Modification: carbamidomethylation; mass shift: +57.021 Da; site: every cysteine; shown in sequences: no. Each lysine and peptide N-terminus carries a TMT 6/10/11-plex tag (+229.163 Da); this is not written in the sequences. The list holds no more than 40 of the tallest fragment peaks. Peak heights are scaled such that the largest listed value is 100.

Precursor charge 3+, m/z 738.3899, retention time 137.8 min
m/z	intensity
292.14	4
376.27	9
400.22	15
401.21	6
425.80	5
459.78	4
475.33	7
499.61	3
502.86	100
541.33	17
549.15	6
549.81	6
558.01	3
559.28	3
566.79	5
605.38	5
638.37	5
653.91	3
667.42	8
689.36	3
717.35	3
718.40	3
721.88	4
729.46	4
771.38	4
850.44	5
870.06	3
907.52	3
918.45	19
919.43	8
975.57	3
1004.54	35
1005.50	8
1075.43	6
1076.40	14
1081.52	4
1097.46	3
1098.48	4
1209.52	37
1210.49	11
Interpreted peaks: 376.27 -> y(1); 425.80 -> y(5)++; 475.33 -> y(2); 502.86 -> y(7)++; 541.33 -> b(3)-H2O or b(7)++; 559.28 -> b(3); 566.79 -> y(8)++; 605.38 -> b(8)++; 653.91 -> b(9)++; 771.38 -> b(5); 850.44 -> y(5); 870.06 -> b(13)++; 907.52 -> y(6); 918.45 -> b(6); 1004.54 -> y(7); 1005.50 -> y(7) M+1; 1081.52 -> b(7); 1209.52 -> b(8); 1210.49 -> b(8) M+1
Candidate: ELSPDFYQPGPDYVK
Estimated probability: 99%
Not ruled out: none
Mods: only the fixed ones
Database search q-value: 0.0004
Neutral mass: 2212.148 Da
Order not fixed by the main ion series: E1-S3, P4-D5, P11-Y13

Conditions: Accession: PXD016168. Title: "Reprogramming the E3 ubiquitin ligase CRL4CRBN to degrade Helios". In terms of species, the sample is from Homo sapiens. Conditions of this sample: run type: fraction series; strain: Jurkat; material: cells; health: T-cell acute lymphoblastic leukemia cell line; time: 4 hours; tmt channels: vehicle (DMSO) x3, ALV1 1 µM, ALV2 1 µM; fraction: 2. Peptides were produced with trypsin as the protease. Run on Orbitrap Fusion Lumos, fragmented with CID. Fragment tolerance: 0.5 m/z.